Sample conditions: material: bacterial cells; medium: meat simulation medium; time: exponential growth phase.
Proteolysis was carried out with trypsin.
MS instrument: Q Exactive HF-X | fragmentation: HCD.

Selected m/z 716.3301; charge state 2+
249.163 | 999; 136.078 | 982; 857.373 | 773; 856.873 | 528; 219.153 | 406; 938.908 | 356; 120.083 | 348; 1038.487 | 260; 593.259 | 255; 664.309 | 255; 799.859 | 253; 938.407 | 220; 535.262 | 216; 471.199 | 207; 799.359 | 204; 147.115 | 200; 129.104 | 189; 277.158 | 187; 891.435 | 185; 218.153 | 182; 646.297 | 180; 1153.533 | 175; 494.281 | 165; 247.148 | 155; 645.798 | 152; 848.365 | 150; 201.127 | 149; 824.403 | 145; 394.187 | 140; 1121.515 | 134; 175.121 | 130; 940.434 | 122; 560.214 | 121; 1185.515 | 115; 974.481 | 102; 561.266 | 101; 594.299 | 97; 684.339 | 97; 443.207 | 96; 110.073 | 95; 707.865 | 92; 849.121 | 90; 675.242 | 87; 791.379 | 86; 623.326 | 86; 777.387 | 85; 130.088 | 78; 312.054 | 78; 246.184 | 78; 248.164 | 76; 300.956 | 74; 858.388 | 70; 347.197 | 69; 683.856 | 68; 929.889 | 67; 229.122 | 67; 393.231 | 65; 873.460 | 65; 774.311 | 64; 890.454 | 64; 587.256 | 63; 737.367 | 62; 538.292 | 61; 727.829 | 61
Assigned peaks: 147.115: y(1) +K | 218.153: y(2) +A | 347.197: y(3) +E | 535.262: y(5) +GM | 664.309: y(6) +E | 777.387: y(7) +I | 891.435: y(8) +N | 1185.515: y(10) +M[Oxidation]M[Oxidation] | 593.259: y(10)^2 | 247.148: b(2) +FV | 394.187: b(3) +M[Oxidation] | 129.104: y(1)-H2O | 130.088: y(1)-NH3 | 201.127: y(2)-NH3 | 646.297: y(6)-H2O | 974.481: y(9)-CH4SO | 1121.515: y(10)-CH4SO | 219.153: a(2) | 120.083: immonium F
Call: FVM[Oxidation]M[Oxidation]NIEGMEAK
Estimated confidence: 99%
Next best: nothing close
Modified residues: oxidation on M3 and oxidation on M4
Formula: C60H98N14O20S3
Intensity explained: 30%
Cleavages seen: 9 of 11
Order not fixed by the main ion series: F1-V2, G8-M9